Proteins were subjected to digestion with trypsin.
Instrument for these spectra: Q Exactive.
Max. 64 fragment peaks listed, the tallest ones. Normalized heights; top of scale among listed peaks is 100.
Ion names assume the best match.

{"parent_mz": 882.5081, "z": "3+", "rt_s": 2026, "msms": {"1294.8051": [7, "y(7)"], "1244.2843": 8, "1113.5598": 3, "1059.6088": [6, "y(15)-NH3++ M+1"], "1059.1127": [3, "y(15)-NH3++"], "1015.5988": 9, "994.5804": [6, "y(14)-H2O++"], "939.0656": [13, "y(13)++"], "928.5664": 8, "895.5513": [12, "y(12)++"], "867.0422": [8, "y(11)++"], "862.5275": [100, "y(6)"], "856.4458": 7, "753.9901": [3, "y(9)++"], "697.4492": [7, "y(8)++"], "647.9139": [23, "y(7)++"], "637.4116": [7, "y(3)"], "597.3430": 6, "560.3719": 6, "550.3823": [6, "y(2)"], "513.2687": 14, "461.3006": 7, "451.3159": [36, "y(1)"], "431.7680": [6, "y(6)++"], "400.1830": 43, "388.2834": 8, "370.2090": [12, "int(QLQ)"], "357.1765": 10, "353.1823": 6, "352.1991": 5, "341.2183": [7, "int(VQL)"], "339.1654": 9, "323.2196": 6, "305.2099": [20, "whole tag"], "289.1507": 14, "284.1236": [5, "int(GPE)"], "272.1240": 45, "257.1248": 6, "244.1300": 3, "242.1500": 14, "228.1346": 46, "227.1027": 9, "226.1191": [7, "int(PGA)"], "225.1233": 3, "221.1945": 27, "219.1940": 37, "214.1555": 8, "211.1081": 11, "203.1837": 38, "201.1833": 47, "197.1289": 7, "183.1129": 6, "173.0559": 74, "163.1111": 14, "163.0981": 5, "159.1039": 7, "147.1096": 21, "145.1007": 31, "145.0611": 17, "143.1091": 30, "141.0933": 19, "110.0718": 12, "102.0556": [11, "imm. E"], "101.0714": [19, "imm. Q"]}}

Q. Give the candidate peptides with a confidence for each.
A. [+42.0106]-EVQLQESGPELVK[+304.2054]PGASVK[+304.2054]
Match probability: 0.90
Could also be: -

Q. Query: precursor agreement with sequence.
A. We calculate m/z 882.5038, so the error is +4.8 ppm.

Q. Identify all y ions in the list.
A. y1, y2, y3, y6, y7, y8, y9, y11, y12 and y13.

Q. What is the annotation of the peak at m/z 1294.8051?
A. It is y(7) at m/z 1294.8051: the last 7 residues (KPGASVK), charge 1+.